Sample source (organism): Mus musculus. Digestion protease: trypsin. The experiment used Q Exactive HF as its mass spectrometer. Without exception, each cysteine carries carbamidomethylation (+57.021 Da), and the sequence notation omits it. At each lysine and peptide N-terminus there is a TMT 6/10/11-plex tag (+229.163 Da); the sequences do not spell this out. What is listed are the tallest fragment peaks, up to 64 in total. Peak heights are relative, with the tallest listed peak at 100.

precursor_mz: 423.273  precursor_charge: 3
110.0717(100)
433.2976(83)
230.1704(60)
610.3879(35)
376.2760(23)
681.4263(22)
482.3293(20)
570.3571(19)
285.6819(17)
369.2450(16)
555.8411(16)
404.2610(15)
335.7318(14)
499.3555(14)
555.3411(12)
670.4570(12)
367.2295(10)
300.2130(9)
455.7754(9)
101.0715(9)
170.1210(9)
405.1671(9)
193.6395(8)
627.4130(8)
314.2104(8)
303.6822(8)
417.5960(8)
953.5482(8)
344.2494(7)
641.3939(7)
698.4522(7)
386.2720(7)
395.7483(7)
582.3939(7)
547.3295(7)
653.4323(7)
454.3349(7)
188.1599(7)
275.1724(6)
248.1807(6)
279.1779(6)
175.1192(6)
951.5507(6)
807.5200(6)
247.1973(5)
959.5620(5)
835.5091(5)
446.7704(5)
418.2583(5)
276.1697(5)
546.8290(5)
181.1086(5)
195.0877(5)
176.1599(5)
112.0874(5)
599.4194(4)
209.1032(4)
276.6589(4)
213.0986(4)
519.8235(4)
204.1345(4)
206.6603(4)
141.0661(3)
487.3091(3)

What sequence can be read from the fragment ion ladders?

The precursor sits at m/z 423.273 with charge 3+, so the neutral mass is 1266.797 Da.

Reading the y ions from the C-terminus, with water plus a proton (19.018) as the start:
y1 376.2760: +357.2582 = K(+229.16)
y2 433.2976: +57.0216 = G
y3 570.3571: +137.0595 = H
y4 641.3939: +71.0368 = A
The whole peptide (MH+) lies 626.41 above the last y ion, matching unidentified residues

b ions, from the N-terminus, starting at a proton (1.007):
b1 386.2720: +385.2647 = R with the terminal +229.16
b2 499.3555: +113.0835 = L/I
b3 627.4130: +128.0575 = Q
b4 698.4522: +71.0392 = A
b5 835.5091: +137.0569 = H
Whole peptide (MH+, less water) minus the last b ion: 414.28 = maybe G + K(+229.16); order not shown

The match is the peptide RLQAHGK. Its calculated mass is 1266.793 Da. Note that the steps do not separate L from I.

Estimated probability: 99%
Assignments: 101.0715 immonium Q, 110.0717 immonium H, 112.0874 immonium R-NH3, 181.1086 int AH-CO, 193.6395 b1++, 195.0877 int HG, 209.1032 int AH, 230.1704 tag ion, 285.6819 y3++, 314.2104 b3++, 376.2760 y1, 386.2720 b1, 417.5960 prec-NH3+++, 418.2583 b5++, 433.2976 y2, 446.7704 b6++, 482.3293 b2-NH3, 499.3555 b2, 570.3571 y3, 599.4194 a3, 610.3879 b3-NH3, 627.4130 b3, 641.3939 y4, 670.4570 a4, 681.4263 b4-NH3, 698.4522 b4, 807.5200 a5, 835.5091 b5